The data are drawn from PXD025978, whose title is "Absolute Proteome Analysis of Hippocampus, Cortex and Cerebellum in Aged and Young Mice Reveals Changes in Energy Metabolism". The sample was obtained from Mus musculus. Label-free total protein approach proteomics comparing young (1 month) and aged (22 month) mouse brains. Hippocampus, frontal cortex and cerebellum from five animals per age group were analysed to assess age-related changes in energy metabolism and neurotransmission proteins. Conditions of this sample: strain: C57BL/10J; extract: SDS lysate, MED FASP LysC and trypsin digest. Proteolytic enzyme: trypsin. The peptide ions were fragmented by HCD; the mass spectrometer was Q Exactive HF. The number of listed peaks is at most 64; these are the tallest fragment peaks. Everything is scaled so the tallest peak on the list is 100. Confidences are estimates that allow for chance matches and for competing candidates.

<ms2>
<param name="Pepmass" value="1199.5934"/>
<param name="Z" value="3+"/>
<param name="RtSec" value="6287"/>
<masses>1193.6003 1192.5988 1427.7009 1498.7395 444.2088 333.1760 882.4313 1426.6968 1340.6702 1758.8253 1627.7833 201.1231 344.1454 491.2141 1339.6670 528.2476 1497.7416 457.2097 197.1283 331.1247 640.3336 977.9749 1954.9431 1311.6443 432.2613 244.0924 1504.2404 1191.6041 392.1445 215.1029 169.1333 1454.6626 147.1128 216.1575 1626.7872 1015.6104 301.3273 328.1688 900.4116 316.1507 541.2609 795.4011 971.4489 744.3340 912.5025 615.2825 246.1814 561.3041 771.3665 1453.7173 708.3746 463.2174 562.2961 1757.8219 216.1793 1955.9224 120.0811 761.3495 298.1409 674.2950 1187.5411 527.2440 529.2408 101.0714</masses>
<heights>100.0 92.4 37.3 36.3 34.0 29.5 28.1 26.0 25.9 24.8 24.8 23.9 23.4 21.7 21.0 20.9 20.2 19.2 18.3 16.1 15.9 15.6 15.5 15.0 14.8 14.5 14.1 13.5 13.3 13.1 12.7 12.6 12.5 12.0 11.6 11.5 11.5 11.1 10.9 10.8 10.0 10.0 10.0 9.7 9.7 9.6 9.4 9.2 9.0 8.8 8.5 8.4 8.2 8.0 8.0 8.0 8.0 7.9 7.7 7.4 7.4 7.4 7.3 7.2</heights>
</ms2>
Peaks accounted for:
147.11: y1 +K
1311.64: y23^2
1453.72: y26^2 +GNL
1504.24: y27^2 +T
215.10: b2 +VD
344.15: b3 +E
491.21: b4 +F
316.15: a3
463.22: a4
1193.60: prec-H2O^3
392.14: int. DEF
101.07: Imm-Q
120.08: Imm-F
Peptide call: VDEFVTGNLSFDQINQAFDLMHSGDSIRTVLK
How sure: 60%
Neutral mass: 3595.758 Da